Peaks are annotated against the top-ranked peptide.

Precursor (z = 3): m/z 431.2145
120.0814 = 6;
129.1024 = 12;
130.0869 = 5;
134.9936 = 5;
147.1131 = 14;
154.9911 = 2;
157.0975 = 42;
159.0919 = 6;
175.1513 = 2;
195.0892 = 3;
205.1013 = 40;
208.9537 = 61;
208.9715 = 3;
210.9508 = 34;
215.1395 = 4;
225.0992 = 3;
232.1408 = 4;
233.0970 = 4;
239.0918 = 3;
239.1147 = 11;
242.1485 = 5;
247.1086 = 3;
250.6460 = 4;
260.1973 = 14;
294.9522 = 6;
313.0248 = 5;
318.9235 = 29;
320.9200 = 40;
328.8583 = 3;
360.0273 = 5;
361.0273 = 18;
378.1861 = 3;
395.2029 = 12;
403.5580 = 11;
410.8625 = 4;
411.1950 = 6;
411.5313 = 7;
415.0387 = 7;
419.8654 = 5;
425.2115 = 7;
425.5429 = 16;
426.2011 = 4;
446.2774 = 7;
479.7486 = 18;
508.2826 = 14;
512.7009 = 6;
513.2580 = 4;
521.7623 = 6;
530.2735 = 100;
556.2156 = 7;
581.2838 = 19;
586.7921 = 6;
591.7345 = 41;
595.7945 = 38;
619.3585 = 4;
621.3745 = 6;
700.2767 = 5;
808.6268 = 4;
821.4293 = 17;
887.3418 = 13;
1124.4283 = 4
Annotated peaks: y1 147.1131; y2 260.1973; y3 446.2774; y6 821.4293; y7(2+) 479.7486; y8(2+) 530.2735; y9(2+) 595.7945; b2 233.0970; y1-18 129.1024; y1-17 130.0869; y8-17(2+) 521.7623; y9-18(2+) 586.7921; a2 205.1013; precursor-18(3+) 425.2115; precursor-17(3+) 425.5429; imm. F 120.0814; imm. W 159.0919
Ranked matches:
1) TMTHNNFWLK (99%)
PTMs: none
Intensity explained: 40%
From protein: Sorting nexin-4 (SNX4, O95219)
Protein positions: 47-56
Species: Homo sapiens
Measured neutral mass: 1290.622 Da

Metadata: Species sampled: Homo sapiens. Spectra were acquired by HCD fragmentation.